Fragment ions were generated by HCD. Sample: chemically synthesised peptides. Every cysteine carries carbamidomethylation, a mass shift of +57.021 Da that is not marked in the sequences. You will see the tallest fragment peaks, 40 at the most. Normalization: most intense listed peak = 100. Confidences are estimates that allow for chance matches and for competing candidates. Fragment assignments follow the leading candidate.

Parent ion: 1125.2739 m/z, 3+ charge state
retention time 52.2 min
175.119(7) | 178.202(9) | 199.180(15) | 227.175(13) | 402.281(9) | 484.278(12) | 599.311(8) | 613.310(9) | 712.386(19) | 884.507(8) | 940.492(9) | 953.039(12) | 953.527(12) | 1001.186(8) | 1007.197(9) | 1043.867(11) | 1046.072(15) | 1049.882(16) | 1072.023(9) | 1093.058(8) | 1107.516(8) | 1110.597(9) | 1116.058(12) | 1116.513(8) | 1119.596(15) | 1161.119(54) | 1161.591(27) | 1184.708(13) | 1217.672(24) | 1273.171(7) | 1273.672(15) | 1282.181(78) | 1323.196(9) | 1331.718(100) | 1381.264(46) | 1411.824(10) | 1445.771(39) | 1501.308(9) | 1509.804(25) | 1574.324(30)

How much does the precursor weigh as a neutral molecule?
The m/z less the proton mass (1.00728), all multiplied by 3, is 3372.800 Da.

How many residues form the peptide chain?
A total of 28 residues.

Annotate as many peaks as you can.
[(175.119, "y1 +R"), (402.281, "y3 +VK"), (1184.708, "y10"), (1411.824, "y12 +NI"), (884.507, "y15^2+ +NEI"), (953.039, "y16^2+ +H"), (1046.072, "y17^2+ +W"), (1110.597, "y18^2+ +E"), (1161.119, "y19^2+ +T"), (1217.672, "y20^2+ +I"), (1282.181, "y21^2+ +E"), (1331.718, "y22^2+ +V"), (1381.264, "y23^2+ +V"), (1445.771, "y24^2+ +E"), (1509.804, "y25^2+ +Q"), (1574.324, "y26^2+ +E"), (1049.882, "y26^3+"), (227.175, "b2 +LL"), (484.278, "b4 +EQ"), (712.386, "b6 +EV"), (940.492, "b8 +VE"), (1273.171, "y21-H2O^2+"), (1273.672, "y21-NH3^2+"), (1323.196, "y22-NH3^2+"), (199.180, "a2"), (1119.596, "precursor-NH3^3+")]

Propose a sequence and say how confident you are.
LLEQEVVEITEWHNEINIQNQSLLVVKR (0.99)